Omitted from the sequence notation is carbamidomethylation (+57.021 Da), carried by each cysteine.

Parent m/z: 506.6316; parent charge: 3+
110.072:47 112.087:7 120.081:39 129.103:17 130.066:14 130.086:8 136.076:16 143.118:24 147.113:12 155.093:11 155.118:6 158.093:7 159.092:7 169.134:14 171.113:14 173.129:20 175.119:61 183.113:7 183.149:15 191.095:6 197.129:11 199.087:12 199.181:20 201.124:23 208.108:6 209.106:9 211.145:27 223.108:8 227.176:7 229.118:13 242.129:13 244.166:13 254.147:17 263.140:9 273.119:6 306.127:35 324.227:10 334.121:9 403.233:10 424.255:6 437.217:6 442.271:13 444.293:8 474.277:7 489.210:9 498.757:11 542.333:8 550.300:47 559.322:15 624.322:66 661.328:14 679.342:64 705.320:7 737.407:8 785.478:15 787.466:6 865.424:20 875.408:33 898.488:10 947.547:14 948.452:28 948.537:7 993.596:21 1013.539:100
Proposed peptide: GLTVSLPLLPGHGTR
Estimated probability: 90%
Molecular formula: C68H116N20O19
Precursor mass error: +0.3 ppm
Matched intensity: 24%
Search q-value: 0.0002
Protein match: Thermostable monoacylglycerol lipase (SRIMR7_30395, A0ABY3Z827)
Residues: 43-57
Neutral mass: 1516.873 Da
Peaks accounted for: 110.072 H immonium, 112.087 R-NH3 immonium, 143.118 a2, 158.093 y1-NH3, 171.113 b2, 175.119 y1, 244.166 a3, 324.227 int. LPL, 474.277 y9++, 624.322 y6, 737.407 y7, 947.547 y9

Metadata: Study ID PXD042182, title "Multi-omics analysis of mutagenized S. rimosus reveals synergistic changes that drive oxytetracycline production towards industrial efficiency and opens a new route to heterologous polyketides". The sample analysed here came from Streptomyces rimosus subsp. rimosus. Conditions of this sample: material: cells. The peptides result from digestion with trypsin. The data come from Q Exactive HF. Fragment m/z values are singly charged equivalents where a charge could be assigned, and as recorded otherwise.